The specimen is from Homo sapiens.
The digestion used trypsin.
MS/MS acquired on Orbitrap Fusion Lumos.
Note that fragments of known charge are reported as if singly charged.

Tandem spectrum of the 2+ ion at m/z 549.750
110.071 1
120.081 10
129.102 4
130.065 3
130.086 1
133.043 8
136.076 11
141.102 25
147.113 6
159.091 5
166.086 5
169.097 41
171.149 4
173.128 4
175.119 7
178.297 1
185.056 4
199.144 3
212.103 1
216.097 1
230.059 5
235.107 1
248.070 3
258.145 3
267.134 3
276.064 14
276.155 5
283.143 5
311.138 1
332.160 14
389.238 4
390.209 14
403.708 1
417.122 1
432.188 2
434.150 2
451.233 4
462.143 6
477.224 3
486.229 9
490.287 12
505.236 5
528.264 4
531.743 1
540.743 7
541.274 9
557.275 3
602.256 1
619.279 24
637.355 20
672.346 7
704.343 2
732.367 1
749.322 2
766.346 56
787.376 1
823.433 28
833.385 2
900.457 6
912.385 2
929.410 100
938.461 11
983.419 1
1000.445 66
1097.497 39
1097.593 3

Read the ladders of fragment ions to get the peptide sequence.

The precursor at m/z 549.750 with charge 2+ has a neutral mass of 1097.485 Da.

y series (read from the C-terminus; start 19.018, water plus a proton):
y1 147.113: +128.095 = K
y2 276.155: +129.042 = E
y3 389.238: +113.083 = L/I
y4 490.287: +101.049 = T
y5 637.355: +147.068 = F
y6 823.433: +186.078 = W
y7 938.461: +115.028 = D
Remaining mass between the last y ion and MH+: 160.03 = C(+57.02)

Reading the b ions from the N-terminus, with a proton (1.007) as the start:
b2 276.064: +275.057 = maybe C(+57.02) + D; order not shown
b3 462.143: +186.079 = W

The spectrum matches C(+57.02)DWFTLEK, whose calculated mass is 1097.485 Da. Caveat: nothing in these steps tells L from I.

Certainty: 0.99
Assignments:
ion	m/z
Imm-F	120.081
y(1)-H2O	129.102
y(1)-NH3	130.086
a(1)	133.043
y(1)	147.113
Imm-W	159.091
a(2)	248.070
y(2)-H2O	258.145
b(2)	276.064
y(2)	276.155
y(3)	389.238
y(6)-NH3^2	403.708
a(3)	434.150
b(3)	462.143
y(4)	490.287
parent-H2O^2	540.743
y(5)	637.355
y(6)	823.433
y(7)	938.461